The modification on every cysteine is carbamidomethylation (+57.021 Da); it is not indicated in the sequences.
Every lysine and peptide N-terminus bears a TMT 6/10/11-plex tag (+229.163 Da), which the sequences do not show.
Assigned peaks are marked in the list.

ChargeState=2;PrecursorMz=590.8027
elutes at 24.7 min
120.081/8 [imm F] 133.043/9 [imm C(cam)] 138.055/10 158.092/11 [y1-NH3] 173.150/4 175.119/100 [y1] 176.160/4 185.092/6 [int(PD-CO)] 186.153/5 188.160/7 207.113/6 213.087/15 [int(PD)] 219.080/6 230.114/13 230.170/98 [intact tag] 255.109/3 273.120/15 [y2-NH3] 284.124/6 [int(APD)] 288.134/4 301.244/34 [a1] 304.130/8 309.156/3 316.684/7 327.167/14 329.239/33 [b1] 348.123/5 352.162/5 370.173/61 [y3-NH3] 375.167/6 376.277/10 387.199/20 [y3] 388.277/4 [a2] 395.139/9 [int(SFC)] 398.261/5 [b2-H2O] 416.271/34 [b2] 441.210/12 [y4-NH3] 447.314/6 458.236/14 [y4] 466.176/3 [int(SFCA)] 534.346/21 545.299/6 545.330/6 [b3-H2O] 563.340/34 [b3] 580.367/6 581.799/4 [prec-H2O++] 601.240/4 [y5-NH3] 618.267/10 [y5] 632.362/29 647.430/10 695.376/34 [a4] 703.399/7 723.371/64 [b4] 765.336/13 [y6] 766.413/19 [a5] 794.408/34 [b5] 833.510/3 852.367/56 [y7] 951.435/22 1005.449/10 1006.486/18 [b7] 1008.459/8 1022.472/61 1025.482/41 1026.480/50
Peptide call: VSFCAPDR
Confidence: 0.99
PTMs: only the fixed ones
Elemental formula: C48[13C]4H82N13[15N]O15S
Theoretical neutral mass: 1179.5909 Da
Precursor error: -0.1 ppm
Intensity explained: 66%
Bond coverage: 6 of 7
Order not shown by the fragments: P6-D7

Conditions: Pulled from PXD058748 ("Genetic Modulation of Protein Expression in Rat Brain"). The sample was prepared from Rattus norvegicus. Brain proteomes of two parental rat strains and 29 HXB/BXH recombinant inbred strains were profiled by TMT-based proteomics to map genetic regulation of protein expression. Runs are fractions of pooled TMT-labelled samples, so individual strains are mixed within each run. The sample: material: whole brain. Protease used: trypsin. Spectra were recorded on Orbitrap Fusion using HCD fragmentation.